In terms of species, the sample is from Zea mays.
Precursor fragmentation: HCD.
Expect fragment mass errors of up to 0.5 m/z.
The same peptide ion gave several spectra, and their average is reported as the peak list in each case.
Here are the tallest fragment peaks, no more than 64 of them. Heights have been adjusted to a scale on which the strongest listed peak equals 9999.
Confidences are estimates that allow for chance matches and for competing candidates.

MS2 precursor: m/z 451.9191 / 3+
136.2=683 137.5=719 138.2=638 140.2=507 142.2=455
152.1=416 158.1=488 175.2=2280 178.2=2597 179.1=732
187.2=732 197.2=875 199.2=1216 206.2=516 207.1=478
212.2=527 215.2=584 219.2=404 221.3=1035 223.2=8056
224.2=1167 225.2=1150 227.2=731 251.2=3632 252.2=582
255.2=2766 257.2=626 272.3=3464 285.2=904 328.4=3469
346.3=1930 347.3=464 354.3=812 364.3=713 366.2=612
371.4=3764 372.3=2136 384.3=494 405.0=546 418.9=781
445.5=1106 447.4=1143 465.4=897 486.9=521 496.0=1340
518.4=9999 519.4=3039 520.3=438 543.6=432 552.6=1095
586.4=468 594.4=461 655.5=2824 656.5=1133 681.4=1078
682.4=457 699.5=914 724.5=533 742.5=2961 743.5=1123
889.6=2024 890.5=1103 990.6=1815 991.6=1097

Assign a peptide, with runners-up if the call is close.
HILTFSHFVPR
Confidence in the match: 99%

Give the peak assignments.
175.2 is y1; 223.2 is a2; 251.2 is b2; 255.2 is y2-NH3; 272.3 is y2; 328.4 is y5 2+; 346.3 is b3-H2O; 354.3 is y3-NH3; 364.3 is b3; 371.4 is y3; 418.9 is b7 2+; 445.5 is y7 2+; 447.4 is b4-H2O; 465.4 is b4; 486.9 is y8-H2O 2+; 496.0 is y8 2+; 518.4 is y4; 519.4 is y4 13C; 552.6 is y9 2+; 594.4 is b5-H2O; 655.5 is y5; 656.5 is y5 13C; 681.4 is b6-H2O; 682.4 is b6-H2O 13C; 699.5 is b6; 742.5 is y6; 743.5 is y6 13C; 889.6 is y7; 890.5 is y7 13C; 990.6 is y8; 991.6 is y8 13C

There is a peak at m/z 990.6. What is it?
The ion y8 accounts for m/z 990.6: the last 8 residues (TFSHFVPR), charge 1+.

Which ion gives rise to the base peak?
m/z 518.4, ion y4, the last 4 residues (FVPR), charge 1+.

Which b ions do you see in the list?
b2, b3, b4, b6 and b7.

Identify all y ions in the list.
y1, y2, y3, y4, y5, y6, y7, y8 and y9.